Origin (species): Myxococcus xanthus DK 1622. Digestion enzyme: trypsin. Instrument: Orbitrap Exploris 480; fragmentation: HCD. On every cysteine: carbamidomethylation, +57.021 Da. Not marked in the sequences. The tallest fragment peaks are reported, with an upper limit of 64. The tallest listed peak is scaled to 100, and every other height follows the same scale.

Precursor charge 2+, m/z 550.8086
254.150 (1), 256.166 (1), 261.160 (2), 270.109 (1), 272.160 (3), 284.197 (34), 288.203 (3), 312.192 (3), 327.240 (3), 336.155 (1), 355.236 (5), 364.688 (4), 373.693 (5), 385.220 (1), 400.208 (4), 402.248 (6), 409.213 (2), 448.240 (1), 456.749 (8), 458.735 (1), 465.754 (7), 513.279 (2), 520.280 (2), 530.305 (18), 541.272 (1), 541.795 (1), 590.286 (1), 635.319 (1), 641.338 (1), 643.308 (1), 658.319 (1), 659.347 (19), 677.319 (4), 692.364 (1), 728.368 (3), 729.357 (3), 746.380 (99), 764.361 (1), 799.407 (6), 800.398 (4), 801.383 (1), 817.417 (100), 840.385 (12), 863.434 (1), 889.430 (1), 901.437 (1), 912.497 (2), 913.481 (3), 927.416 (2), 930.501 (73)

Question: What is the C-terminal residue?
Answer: Arginine (R)

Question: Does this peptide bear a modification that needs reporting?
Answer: No, there is none to report.

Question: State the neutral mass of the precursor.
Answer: From (m/z − 1.00728) × 2 we get 1099.603 Da.

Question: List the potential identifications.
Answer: AVLASEQNLR
Probability: 0.99
Alternative assignments: none in contention

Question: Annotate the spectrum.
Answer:
254.150,internal LAS-H2O
272.160,internal LAS
284.197,b3
288.203,y2
327.240,a4
355.236,b4
364.688,y6-H2O²⁺
373.693,y6²⁺
385.220,y3-NH3
400.208,y7-H2O²⁺
402.248,y3
409.213,y7²⁺
456.749,y8-H2O²⁺
465.754,y8²⁺
513.279,y4-NH3
530.305,y4
641.338,y5-H2O
659.347,y5
728.368,y6-H2O
729.357,y6-NH3
746.380,y6
799.407,y7-H2O
817.417,y7
912.497,y8-H2O
913.481,y8-NH3
930.501,y8

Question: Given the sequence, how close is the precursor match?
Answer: Calculated m/z 550.8066 implies an error of +3.7 ppm.

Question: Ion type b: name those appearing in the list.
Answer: b3 and b4.

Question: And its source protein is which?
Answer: Large ribosomal subunit protein bL9 (rplI, Q1D289), residues 36 to 45.